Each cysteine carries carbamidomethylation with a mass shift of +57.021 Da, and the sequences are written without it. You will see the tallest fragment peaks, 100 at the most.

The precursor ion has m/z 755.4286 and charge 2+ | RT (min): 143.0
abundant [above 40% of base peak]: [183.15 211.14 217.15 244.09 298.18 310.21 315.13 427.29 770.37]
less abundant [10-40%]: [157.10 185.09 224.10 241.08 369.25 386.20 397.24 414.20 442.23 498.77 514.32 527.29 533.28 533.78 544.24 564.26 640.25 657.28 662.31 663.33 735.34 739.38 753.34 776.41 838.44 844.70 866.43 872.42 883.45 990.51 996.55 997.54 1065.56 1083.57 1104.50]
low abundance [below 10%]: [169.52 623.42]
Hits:
1) DQAVENILLSPLVV, probability 99%
Mods: none
Formula: C68H116N16O22
Theoretical neutral mass: 1508.8450 Da
Share of listed intensity explained: 70%
Backbone bonds with an ion: 9 of 13
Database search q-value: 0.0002
Precursor neutral mass: 1508.843 Da
Residues the ladder does not order: D1-Q2, E5-N6, P11-L12
Annotation: 217.15 (y2); 427.29 (y4); 514.32 (y5); 244.09 (b2); 315.13 (b3); 414.20 (b4); 657.28 (b6); 770.37 (b7); 883.45 (b8); 1083.57 (b10); 640.25 (b6-NH3); 753.34 (b7-NH3); 866.43 (b8-NH3); 1065.56 (b10-H2O); 386.20 (a4); 157.10 (internal SP-CO); 183.15 (internal PL-CO); 185.09 (internal SP); 211.14 (internal PL); 298.18 (internal LSP); 310.21 (internal PLV); 397.24 (internal SPLV)

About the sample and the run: The sample was taken from Cricetulus griseus. Conditions of this sample: strain: CHO-K1 (monoclonal antibody producing); material: cells; medium: SFM-II; treatment: temperature shift to 31 °C. Peptides were generated by digestion with trypsin. For these measurements the instrument was Orbitrap Eclipse and fragmentation was done by HCD.